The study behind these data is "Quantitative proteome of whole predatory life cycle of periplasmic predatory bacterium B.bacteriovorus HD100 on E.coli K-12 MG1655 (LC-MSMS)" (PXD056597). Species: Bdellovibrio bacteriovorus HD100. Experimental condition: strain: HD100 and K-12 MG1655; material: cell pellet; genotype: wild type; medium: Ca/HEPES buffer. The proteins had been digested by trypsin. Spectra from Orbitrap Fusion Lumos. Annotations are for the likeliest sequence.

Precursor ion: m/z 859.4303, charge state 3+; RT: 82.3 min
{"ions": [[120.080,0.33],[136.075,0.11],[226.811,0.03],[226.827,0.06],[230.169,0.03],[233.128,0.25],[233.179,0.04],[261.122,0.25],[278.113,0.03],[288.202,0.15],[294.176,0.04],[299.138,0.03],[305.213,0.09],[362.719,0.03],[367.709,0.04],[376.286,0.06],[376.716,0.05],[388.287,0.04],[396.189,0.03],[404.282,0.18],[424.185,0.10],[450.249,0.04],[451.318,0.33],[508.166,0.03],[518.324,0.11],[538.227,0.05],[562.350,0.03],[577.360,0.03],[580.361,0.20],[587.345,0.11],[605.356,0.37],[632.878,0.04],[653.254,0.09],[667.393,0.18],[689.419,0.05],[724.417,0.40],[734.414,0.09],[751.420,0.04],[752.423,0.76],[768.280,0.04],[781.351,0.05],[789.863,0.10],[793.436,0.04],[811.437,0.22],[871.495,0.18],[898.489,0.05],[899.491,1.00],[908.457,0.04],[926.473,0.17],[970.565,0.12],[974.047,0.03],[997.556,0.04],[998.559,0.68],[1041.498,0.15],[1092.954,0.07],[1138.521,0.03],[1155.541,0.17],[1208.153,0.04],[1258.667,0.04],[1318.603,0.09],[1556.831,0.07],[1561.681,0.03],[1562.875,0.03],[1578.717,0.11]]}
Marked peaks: imm. F (120.080) | imm. Y (136.075) | PY-CO internal (233.128) | PY internal (261.122) | YN internal (278.113) | intact tag (305.213) | a1 (376.286) | b1 (404.282) | PYY internal (424.185) | y1 (451.318) | YNDD internal (508.166) | b2 (518.324) | PYYN internal (538.227) | y2-H2O (562.350) | a3 (577.360) | y2 (580.361) | b3-H2O (587.345) | b3 (605.356) | PYYND internal (653.254) | y3 (667.393) | y4 (724.417) | b4-H2O (734.414) | b4 (752.423) | PYYNDD internal (768.280) | y11-NH3++ (781.351) | y11++ (789.863) | y5-H2O (793.436) | a5 (871.495) | b5 (899.491) | y6-H2O (908.457) | y6 (926.473) | a6 (970.565) | b6 (998.559) | y7 (1041.498) | y8-NH3 (1138.521) | y8 (1155.541) | b8 (1258.667) | y9 (1318.603) | y11-NH3 (1561.681) | y11 (1578.717)
Peptide candidates:
#1 (tmtpro)-VNSFFVPYYNDDSGSEK(tmtpro) - secure, 99%
Bond coverage: 14 of 16 | Taxon: Bdellovibrio bacteriovorus | Residues whose order the peaks leave open: P7-Y8, D12-S13